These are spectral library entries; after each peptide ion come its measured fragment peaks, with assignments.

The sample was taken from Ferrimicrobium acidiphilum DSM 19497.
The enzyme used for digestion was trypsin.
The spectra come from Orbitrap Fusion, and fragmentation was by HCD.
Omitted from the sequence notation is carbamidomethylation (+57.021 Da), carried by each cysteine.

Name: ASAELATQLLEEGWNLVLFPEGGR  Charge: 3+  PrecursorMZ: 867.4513
```text
Peak: 159.0913 / 108 Imm-W
Peak: 160.9190 / 34
Peak: 166.7926 / 39
Peak: 171.6395 / 32
Peak: 173.3830 / 173
Peak: 173.4017 / 380
Peak: 289.1637 / 52 y3
Peak: 327.2000 / 49
Peak: 359.1556 / 79 b4
Peak: 454.2255 / 51 b5-H2O
Peak: 468.9611 / 56
Peak: 472.2440 / 91 b5
Peak: 515.2582 / 650 y5
Peak: 525.2721 / 40 b6-H2O
Peak: 541.4574 / 39
Peak: 543.2776 / 157 b6
Peak: 626.3193 / 66 b7-H2O
Peak: 640.5907 / 43
Peak: 644.3315 / 45 b7
Peak: 662.3281 / 733 y6
Peak: 729.3262 / 83
Peak: 772.3836 / 100 b8
Peak: 775.4125 / 1000 y7
Peak: 807.3994 / 47
Peak: 810.2117 / 47
Peak: 842.4081 / 115
Peak: 845.4077 / 45
Peak: 854.9355 / 70
Peak: 863.9412 / 141
Peak: 874.4811 / 585 y8
Peak: 885.4699 / 156 b9
Peak: 987.5696 / 165 y9
Peak: 998.5515 / 156 b10
Peak: 1047.0643 / 46
Peak: 1101.6185 / 181 y10
Peak: 1127.5847 / 66 b11
Peak: 1143.5449 / 53
Peak: 1255.6346 / 80
Peak: 1256.6459 / 96 b12
Peak: 1257.6224 / 55
Peak: 1287.6528 / 52
Peak: 1313.6538 / 101 b13
Peak: 1444.5966 / 48
Peak: 1585.0245 / 48
```
Estimated probability: 0.99

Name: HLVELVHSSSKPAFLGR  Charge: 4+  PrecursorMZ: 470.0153
```text
Peak: 151.7865 / 86
Peak: 169.0969 / 93 internal PA
Peak: 173.3967 / 841
Peak: 175.1189 / 128 y1
Peak: 182.3666 / 83
Peak: 185.0551 / 84
Peak: 185.1655 / 103
Peak: 202.7884 / 112
Peak: 223.1560 / 383 a2
Peak: 246.6197 / 96
Peak: 251.1513 / 443 b2
Peak: 258.8003 / 102
Peak: 312.3922 / 92
Peak: 322.9139 / 118
Peak: 330.6960 / 507 y6++
Peak: 332.2091 / 138 b3-H2O
Peak: 342.2010 / 134 internal LVE
Peak: 345.2257 / 321 y3
Peak: 396.2182 / 383 y11+++
Peak: 415.2430 / 156
Peak: 462.9174 / 119
Peak: 465.5119 / 166 prec-H2O++++
Peak: 465.7636 / 247 prec-NH3++++
Peak: 466.0156 / 291 prec-NH3++++ 13C
Peak: 468.4020 / 109
Peak: 479.2629 / 341 b4
Peak: 492.2949 / 607 y4
Peak: 502.2813 / 176
Peak: 525.2914 / 495 y10++
Peak: 536.9738 / 126
Peak: 538.2833 / 132
Peak: 538.7852 / 196
Peak: 539.2888 / 231
Peak: 542.9756 / 143 y15+++
Peak: 545.2890 / 135 b10++
Peak: 563.3316 / 546 y5
Peak: 564.3437 / 188
Peak: 588.3170 / 138
Peak: 592.3468 / 406 b5
Peak: 593.8229 / 303 y11++
Peak: 609.3319 / 188 b11++
Peak: 609.8371 / 192 b11++ 13C
Peak: 626.3235 / 146
Peak: 643.3605 / 149 y12++
Peak: 660.3841 / 1000 y6
Peak: 691.4209 / 348 b6
Peak: 723.3689 / 122
Peak: 764.4233 / 351 y14++
Peak: 868.4620 / 141
Peak: 967.5427 / 126
Peak: 1660.6770 / 106
```
Estimated probability: 0.99

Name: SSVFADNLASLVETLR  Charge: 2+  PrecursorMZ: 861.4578
```text
Peak: 173.3902 / 1000
Peak: 173.4089 / 164
Peak: 175.1182 / 41 y1
Peak: 222.9398 / 52
Peak: 241.3683 / 41
Peak: 256.1294 / 88 b3-H2O
Peak: 295.4758 / 49
Peak: 498.7830 / 47
Peak: 518.2944 / 141 y4
Peak: 555.0517 / 43
Peak: 617.3669 / 106 y5
Peak: 817.4818 / 178 y7
Peak: 888.5172 / 399 y8
Peak: 1001.5978 / 100 y9
Peak: 1002.5847 / 64
Peak: 1115.6503 / 165 y10
Peak: 1137.2014 / 51
Peak: 1230.6703 / 199 y11
Peak: 1301.7163 / 191 y12
Peak: 1448.7721 / 117 y13
Peak: 1571.0115 / 60
```
Estimated probability: 0.99

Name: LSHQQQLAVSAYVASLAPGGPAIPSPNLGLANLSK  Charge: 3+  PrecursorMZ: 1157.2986
```text
Peak: 173.3966 / 108
Peak: 189.3242 / 31
Peak: 380.1933 / 111 internal PGGPA
Peak: 465.2823 / 92
Peak: 493.2777 / 236 internal PGGPAI
Peak: 532.3109 / 30 y5
Peak: 564.3162 / 52
Peak: 573.3092 / 74 b11-H2O++
Peak: 582.3163 / 35 b11++
Peak: 605.8450 / 31 y12++
Peak: 663.8468 / 90 b12++
Peak: 664.3485 / 105 b12++ 13C
Peak: 674.3638 / 36
Peak: 699.8746 / 43
Peak: 702.4157 / 41 y7
Peak: 713.3799 / 89 b13++
Peak: 722.3594 / 33 b6
Peak: 742.8810 / 36
Peak: 746.4246 / 40 y15++
Peak: 746.9302 / 43 y15++ 13C
Peak: 748.8997 / 65 b14++
Peak: 749.4016 / 71 b14++ 13C
Peak: 783.4101 / 138 b15-H2O++
Peak: 790.9218 / 28
Peak: 792.4160 / 48 b15++
Peak: 792.9149 / 53 b15++ 13C
Peak: 799.4219 / 30
Peak: 799.9251 / 42
Peak: 834.9432 / 35
Peak: 835.4493 / 120 b7
Peak: 839.9531 / 55 b16-H2O++
Peak: 840.4534 / 77 b16-H2O++ 13C
Peak: 849.4550 / 28
Peak: 851.9809 / 353 y18++
Peak: 852.4818 / 447 y18++ 13C
Peak: 884.4749 / 50 b17++
Peak: 887.5008 / 101 y19++
Peak: 906.4841 / 79 b8
Peak: 1005.5499 / 164 b9
Peak: 1026.5945 / 102 y10
Peak: 1074.5741 / 49 b10-H2O
Peak: 1092.5792 / 28 b10
Peak: 1131.1063 / 34
Peak: 1145.6110 / 42 b11-H2O
Peak: 1151.6305 / 40 prec-NH3+++
Peak: 1163.6201 / 60 b11
Peak: 1193.6593 / 36 y12-NH3
Peak: 1210.6804 / 1000 y12
Peak: 1323.7681 / 42 y13
Peak: 1326.6859 / 93 b12
Peak: 1425.7505 / 77 b13
Peak: 1491.8539 / 127 y15
Peak: 1496.7933 / 69 b14
Peak: 1548.8761 / 35 y16
Peak: 1549.8854 / 40 y16 13C
Peak: 1605.8969 / 50 y17
Peak: 1678.8925 / 60 y34++
Peak: 1685.9318 / 32 y18-NH3
Peak: 1696.9053 / 41 b16
Peak: 1702.9490 / 636 y18
Peak: 1703.9525 / 732 y18 13C
Peak: 1767.9409 / 339 b17
Peak: 1773.9821 / 90 y19
Peak: 1774.9889 / 124 y19 13C
```
Estimated probability: 0.99